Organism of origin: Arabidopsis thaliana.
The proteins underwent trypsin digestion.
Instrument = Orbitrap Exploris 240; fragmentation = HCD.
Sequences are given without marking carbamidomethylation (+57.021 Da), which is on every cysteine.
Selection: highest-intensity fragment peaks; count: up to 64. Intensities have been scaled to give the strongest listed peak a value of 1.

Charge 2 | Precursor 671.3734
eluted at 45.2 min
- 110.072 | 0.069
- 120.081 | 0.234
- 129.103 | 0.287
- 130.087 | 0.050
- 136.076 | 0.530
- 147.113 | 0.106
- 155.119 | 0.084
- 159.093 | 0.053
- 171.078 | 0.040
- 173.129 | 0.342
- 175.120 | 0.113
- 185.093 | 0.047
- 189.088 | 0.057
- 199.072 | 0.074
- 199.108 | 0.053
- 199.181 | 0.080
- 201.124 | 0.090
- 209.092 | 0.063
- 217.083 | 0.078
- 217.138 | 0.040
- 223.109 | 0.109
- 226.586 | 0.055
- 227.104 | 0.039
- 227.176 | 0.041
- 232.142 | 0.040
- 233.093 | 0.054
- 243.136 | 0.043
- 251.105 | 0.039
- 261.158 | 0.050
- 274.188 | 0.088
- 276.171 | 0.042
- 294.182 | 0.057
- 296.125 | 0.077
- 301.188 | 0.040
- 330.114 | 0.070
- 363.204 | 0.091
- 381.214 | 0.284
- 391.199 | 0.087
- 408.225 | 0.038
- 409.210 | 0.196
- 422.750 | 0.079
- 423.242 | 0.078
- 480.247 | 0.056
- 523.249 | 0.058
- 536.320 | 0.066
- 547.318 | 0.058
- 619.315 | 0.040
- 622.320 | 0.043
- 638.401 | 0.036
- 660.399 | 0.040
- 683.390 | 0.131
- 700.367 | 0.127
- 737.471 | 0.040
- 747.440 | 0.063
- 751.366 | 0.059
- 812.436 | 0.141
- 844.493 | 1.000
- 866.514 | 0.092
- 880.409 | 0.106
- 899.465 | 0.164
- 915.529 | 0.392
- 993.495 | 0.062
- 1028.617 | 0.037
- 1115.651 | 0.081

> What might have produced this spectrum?
EPSIAPSLTLTGR 0.99

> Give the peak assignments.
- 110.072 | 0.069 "?"
- 120.081 | 0.234 "?"
- 129.103 | 0.287 "?"
- 130.087 | 0.050 "?"
- 136.076 | 0.530 "?"
- 147.113 | 0.106 "?"
- 155.119 | 0.084 "?"
- 159.093 | 0.053 "?"
- 171.078 | 0.040 "?"
- 173.129 | 0.342 "?"
- 175.120 | 0.113 "y1"
- 185.093 | 0.047 "?"
- 189.088 | 0.057 "?"
- 199.072 | 0.074 "?"
- 199.108 | 0.053 "a2"
- 199.181 | 0.080 "?"
- 201.124 | 0.090 "?"
- 209.092 | 0.063 "b2-H2O"
- 217.083 | 0.078 "?"
- 217.138 | 0.040 "?"
- 223.109 | 0.109 "?"
- 226.586 | 0.055 "?"
- 227.104 | 0.039 "b2"
- 227.176 | 0.041 "?"
- 232.142 | 0.040 "y2"
- 233.093 | 0.054 "?"
- 243.136 | 0.043 "?"
- 251.105 | 0.039 "?"
- 261.158 | 0.050 "?"
- 274.188 | 0.088 "?"
- 276.171 | 0.042 "?"
- 294.182 | 0.057 "?"
- 296.125 | 0.077 "b3-H2O"
- 301.188 | 0.040 "?"
- 330.114 | 0.070 "?"
- 363.204 | 0.091 "?"
- 381.214 | 0.284 "?"
- 391.199 | 0.087 "?"
- 408.225 | 0.038 "?"
- 409.210 | 0.196 "b4-H2O"
- 422.750 | 0.079 "y8 2+"
- 423.242 | 0.078 "?"
- 480.247 | 0.056 "b5-H2O"
- 523.249 | 0.058 "?"
- 536.320 | 0.066 "?"
- 547.318 | 0.058 "y5"
- 619.315 | 0.040 "?"
- 622.320 | 0.043 "?"
- 638.401 | 0.036 "?"
- 660.399 | 0.040 "?"
- 683.390 | 0.131 "?"
- 700.367 | 0.127 "?"
- 737.471 | 0.040 "?"
- 747.440 | 0.063 "y7"
- 751.366 | 0.059 "?"
- 812.436 | 0.141 "?"
- 844.493 | 1.000 "y8"
- 866.514 | 0.092 "?"
- 880.409 | 0.106 "?"
- 899.465 | 0.164 "?"
- 915.529 | 0.392 "y9"
- 993.495 | 0.062 "?"
- 1028.617 | 0.037 "y10"
- 1115.651 | 0.081 "y11"